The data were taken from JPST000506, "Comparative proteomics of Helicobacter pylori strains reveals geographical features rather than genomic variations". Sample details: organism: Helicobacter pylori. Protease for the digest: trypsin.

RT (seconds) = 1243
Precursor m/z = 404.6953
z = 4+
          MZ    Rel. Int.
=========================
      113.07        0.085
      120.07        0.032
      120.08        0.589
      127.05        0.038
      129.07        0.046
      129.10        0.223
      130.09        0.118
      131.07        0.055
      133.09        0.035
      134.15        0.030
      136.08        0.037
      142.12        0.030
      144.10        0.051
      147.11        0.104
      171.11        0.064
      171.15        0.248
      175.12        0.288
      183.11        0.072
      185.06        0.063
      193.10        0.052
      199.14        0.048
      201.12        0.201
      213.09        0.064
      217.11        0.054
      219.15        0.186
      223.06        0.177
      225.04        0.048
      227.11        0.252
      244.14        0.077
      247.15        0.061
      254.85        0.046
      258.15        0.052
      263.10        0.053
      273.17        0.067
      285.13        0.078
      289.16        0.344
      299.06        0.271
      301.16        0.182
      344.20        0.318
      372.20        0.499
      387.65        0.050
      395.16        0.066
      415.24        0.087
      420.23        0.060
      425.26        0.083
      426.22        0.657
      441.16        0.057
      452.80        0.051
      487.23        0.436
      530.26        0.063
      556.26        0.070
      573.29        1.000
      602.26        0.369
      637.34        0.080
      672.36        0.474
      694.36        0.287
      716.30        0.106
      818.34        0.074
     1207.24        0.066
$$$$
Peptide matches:
1) SRGADDNEVVFHNR	0.99
Modified residues: none; Formula: C66H102N24O24; Monoisotopic mass: 1614.7499 Da; Share of listed intensity explained: 67%; Backbone bonds with an ion: 11 of 13; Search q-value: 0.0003; Protein match: Adenylate kinase (adk, A0A439BQM5); Position in protein: 132-145; Protein's organism: Helicobacter pylori; Observed mass: 1614.752 Da
Identified fragments:
120.08 F immonium
129.07 GA internal
171.15 VV-CO internal
175.12 y1
199.14 VV internal
219.15 VF-CO internal
227.11 b2-NH3
244.14 b2
247.15 VF internal
273.17 a3
285.13 FH internal
289.16 y2
301.16 b3
344.20 a4
372.20 b4
426.22 y3
487.23 b5
556.26 y4-NH3
573.29 y4
602.26 b6
672.36 y5
716.30 b7